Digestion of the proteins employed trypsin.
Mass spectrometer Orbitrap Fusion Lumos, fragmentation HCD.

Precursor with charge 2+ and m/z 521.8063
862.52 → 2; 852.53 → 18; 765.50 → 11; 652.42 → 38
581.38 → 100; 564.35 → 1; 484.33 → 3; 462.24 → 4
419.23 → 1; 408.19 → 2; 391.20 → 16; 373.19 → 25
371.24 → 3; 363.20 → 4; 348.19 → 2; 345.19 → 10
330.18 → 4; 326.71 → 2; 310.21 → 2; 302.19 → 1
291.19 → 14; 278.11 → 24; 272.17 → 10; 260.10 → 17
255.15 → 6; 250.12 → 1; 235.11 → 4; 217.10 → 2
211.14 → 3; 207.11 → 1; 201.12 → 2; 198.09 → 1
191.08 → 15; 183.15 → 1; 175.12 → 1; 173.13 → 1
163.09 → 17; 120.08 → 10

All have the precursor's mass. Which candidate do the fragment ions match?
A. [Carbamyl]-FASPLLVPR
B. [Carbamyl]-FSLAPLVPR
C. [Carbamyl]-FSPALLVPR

[Carbamyl]-FSLAPLVPR, candidate B. Matches (b and y ions) = 6 for A, 14 for B and 8 for C.

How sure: strong, 90%
Peak identities: 120.08 (imm F); 163.09 (a1); 173.13 (int(SL-CO)); 175.12 (y1); 183.15 (int(PL-CO)); 191.08 (b1); 201.12 (int(SL)); 211.14 (int(PL)); 250.12 (a2); 255.15 (y2-NH3); 260.10 (b2-H2O); 272.17 (y2); 278.11 (b2); 291.19 (y5^2); 310.21 (int(PLV)); 326.71 (y6^2); 363.20 (a3); 371.24 (y3); 373.19 (b3-H2O); 391.20 (b3); 462.24 (b4); 484.33 (y4); 564.35 (y5-NH3); 581.38 (y5); 652.42 (y6); 765.50 (y7); 852.53 (y8)